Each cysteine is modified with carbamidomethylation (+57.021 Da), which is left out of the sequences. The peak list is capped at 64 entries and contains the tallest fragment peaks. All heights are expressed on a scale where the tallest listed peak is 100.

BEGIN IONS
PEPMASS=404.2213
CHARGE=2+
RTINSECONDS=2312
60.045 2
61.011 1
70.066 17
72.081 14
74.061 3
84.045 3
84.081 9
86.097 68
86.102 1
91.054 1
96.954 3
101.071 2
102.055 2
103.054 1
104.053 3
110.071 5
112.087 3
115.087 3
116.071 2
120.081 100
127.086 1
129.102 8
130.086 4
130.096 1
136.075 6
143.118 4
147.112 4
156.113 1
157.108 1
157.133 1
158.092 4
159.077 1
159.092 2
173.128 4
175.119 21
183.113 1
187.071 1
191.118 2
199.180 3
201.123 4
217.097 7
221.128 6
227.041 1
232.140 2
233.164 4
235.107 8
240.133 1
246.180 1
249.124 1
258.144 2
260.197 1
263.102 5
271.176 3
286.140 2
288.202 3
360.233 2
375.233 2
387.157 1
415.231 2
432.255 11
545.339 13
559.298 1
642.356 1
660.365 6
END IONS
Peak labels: 175.12 y1 +R, 288.20 y2 +L, 375.23 y3 +S, 432.26 y4 +G, 545.34 y5 +L, 660.37 y6 +D, 263.10 b2 +FD, 157.11 y1-H2O, 158.09 y1-NH3, 271.18 y2-NH3, 415.23 y4-NH3, 642.36 y6-H2O, 235.11 a2, 173.13 internal-SL-CO, 183.11 internal-SL-H2O, 201.12 internal-SL, 240.13 internal-LGS-H2O, 258.14 internal-LGS, 286.14 internal-DLG, 60.05 imm. S, 86.10 imm. L/I, 112.09 imm. R-NH3, 120.08 imm. F
Peptide matches:
* FDLGSLR, 0.99
PTMs: none
Calculated mass: 806.4287 Da
Measured neutral mass: 806.428 Da
Order not fixed by the main ion series: none

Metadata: The digest was prepared with trypsin. Fragmentation mode: HCD.